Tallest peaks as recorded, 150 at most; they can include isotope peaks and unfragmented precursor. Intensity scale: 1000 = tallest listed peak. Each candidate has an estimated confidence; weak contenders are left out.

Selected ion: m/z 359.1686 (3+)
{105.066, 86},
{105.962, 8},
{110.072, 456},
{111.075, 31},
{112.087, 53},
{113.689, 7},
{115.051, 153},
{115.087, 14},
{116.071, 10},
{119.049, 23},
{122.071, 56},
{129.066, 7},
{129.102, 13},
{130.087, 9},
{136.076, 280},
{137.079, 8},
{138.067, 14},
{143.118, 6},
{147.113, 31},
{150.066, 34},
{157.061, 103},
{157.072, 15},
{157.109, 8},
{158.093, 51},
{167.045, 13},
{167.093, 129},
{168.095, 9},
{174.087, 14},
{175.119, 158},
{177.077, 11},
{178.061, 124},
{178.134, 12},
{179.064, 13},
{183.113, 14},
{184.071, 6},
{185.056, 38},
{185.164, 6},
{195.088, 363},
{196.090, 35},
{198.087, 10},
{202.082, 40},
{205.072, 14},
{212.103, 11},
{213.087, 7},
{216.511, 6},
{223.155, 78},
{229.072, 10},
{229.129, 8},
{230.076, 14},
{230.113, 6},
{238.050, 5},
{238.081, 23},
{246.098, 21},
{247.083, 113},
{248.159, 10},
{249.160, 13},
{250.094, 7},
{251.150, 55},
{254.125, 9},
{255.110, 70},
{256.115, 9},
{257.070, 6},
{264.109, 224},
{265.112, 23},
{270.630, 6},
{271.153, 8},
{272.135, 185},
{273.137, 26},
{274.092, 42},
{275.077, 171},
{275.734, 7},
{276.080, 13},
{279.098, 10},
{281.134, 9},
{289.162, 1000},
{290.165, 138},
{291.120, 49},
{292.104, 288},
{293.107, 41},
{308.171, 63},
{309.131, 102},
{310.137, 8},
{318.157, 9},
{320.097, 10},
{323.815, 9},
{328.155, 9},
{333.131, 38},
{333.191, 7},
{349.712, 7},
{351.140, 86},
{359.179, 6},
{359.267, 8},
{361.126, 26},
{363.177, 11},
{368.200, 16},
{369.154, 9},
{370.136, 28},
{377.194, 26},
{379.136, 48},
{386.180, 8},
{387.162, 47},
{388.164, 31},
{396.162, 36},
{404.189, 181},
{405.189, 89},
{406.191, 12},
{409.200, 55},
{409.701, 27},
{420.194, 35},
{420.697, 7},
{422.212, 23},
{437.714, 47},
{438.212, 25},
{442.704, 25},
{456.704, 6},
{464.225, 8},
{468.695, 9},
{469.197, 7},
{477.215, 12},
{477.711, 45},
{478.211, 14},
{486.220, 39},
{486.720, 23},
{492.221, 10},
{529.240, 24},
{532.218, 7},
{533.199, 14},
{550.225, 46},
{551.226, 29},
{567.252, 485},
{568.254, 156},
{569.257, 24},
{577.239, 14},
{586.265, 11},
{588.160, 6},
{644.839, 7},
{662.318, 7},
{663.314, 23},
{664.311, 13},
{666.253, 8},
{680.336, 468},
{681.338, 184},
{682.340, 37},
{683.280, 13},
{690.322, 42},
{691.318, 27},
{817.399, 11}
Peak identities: 110.072 Imm-H, 111.075 Imm-H+i, 112.087 Imm-R-17, 136.076 Imm-Y, 137.079 Imm-Y+i, 157.109 y1-18, 158.093 y1-17, 167.093 GH-28 internal, 168.095 GH-28 internal+i, 174.087 a2, 175.119 y1, 184.071 b2-18, 185.056 b2-17, 195.088 GH internal, 196.090 GH internal+i, 202.082 b2, 223.155 HI-28 internal, 230.076 DN internal, 251.150 HI internal, 271.153 y2-18, 272.135 y2-17, 273.137 y6(3+), 279.098 YD internal, 289.162 y2, 290.165 y2+i, 308.171 GHI internal, 309.131 NGH internal, 310.137 NGH internal+i, 379.136 b4-17, 386.180 y3-18, 387.162 y3-17, 396.162 b4, 404.189 y3, 405.189 y3+i, 406.191 y3+2i, 409.200 y6(2+), 409.701 y6(2+)+i, 422.212 NGHI internal, 437.714 y7(2+), 438.212 y7(2+)+i, 486.220 y8-17(2+), 486.720 y8-17(2+)+i, 492.221 b5-17, 529.240 HIYD internal, 550.225 y4-17, 551.226 y4-17+i, 567.252 y4, 568.254 y4+i, 569.257 y4+2i, 663.314 y5-17, 680.336 y5, 681.338 y5+i, 682.340 y5+2i, 817.399 y6
Possible peptides:
1) SNGHIYDNR | 99%
Modified residues: none; Monoisotopic mass: 1074.4843 Da; Error: -0.3 ppm; Explained intensity: 67%; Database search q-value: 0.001; Neutral mass: 1074.484 Da; Stretches of unproven order: S1-N2

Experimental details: enzyme=trypsin. Run on Q Exactive.